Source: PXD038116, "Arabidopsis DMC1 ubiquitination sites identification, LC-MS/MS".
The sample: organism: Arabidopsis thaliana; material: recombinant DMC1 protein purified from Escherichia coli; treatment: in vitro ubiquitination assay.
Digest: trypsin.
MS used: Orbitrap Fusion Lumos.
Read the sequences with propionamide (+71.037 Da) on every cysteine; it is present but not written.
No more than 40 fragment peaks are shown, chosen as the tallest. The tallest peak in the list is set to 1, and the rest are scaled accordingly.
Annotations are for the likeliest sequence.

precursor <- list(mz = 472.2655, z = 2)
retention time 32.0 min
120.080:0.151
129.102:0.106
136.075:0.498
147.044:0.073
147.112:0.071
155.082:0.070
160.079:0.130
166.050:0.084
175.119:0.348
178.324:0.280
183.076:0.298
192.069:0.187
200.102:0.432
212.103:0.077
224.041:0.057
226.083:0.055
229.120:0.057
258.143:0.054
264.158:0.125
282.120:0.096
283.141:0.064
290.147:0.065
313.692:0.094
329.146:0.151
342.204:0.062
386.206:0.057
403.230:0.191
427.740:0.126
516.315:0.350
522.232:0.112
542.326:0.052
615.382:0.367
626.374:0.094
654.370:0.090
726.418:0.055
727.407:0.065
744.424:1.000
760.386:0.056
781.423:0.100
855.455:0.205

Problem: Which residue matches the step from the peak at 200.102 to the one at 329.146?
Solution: The spacing comes out at 129.044. That corresponds to glutamate (E), residue mass 129.043.

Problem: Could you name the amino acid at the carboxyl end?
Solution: R, that is, arginine.

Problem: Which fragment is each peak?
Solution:
ion	m/z
y1 +R	175.119
y2 +D	290.147
y3 +L	403.230
y4 +L	516.315
y5 +V	615.382
y6 +E	744.424
b2 +AQ	200.102
b3 +E	329.146
y3-NH3	386.206
y6-H2O	726.418
y7-NH3	855.455
y7-H2O²⁺	427.740
b2-NH3	183.076
internal-EV	229.120
internal-EVL	342.204

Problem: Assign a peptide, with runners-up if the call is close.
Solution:
- AQEVLLDR [99%]

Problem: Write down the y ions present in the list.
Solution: y1, y2, y3, y4, y5 and y6.

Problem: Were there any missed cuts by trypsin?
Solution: No site was missed.